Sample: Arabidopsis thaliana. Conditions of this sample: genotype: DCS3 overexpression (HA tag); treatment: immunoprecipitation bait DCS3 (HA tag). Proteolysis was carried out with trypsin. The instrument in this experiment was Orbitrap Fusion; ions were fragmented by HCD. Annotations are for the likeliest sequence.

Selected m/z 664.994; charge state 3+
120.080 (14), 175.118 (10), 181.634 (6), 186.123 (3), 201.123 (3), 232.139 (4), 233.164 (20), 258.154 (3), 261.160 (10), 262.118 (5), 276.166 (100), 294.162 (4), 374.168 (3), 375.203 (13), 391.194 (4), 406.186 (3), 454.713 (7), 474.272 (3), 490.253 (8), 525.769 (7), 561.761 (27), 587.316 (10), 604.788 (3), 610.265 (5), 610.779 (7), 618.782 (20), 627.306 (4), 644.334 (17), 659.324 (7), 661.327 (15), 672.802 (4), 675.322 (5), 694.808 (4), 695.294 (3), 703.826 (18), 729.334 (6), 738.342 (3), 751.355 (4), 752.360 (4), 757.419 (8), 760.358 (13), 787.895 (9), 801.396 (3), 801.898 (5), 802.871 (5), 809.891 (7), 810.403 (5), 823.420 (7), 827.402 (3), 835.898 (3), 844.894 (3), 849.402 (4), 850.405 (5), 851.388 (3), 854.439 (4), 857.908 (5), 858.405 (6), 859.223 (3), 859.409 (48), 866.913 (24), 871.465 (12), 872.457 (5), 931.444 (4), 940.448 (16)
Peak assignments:
m/z 120.080: imm(F)
m/z 175.118: y1
m/z 233.164: a2
m/z 258.154: y2-H2O
m/z 261.160: b2
m/z 262.118: internal FN
m/z 276.166: y2
m/z 294.162: y5(2+)
m/z 374.168: y3-NH3
m/z 375.203: b3
m/z 391.194: y3
m/z 474.272: b4
m/z 587.316: y5
m/z 627.306: y6-NH3
m/z 644.334: y6
m/z 659.324: p-NH3(3+)
m/z 694.808: y13-H2O(2+)
m/z 695.294: y13-NH3(2+)
m/z 751.355: y14-H2O(2+)
m/z 757.419: y7
m/z 760.358: y14(2+)
m/z 809.891: y15(2+)
m/z 854.439: y8-NH3
m/z 857.908: y16-H2O(2+)
m/z 858.405: y16-NH3(2+)
m/z 866.913: y16(2+)
m/z 871.465: y8
m/z 931.444: y17-H2O(2+)
m/z 940.448: y17(2+)
Leading candidate: IFNVLGEPVDNLGPVDTR, carrying a calcium ion in place of two protons (+37.947 Da) at an undetermined site - probable, 90%
Source protein: ATP synthase subunit beta, chloroplastic (atpB, P19366)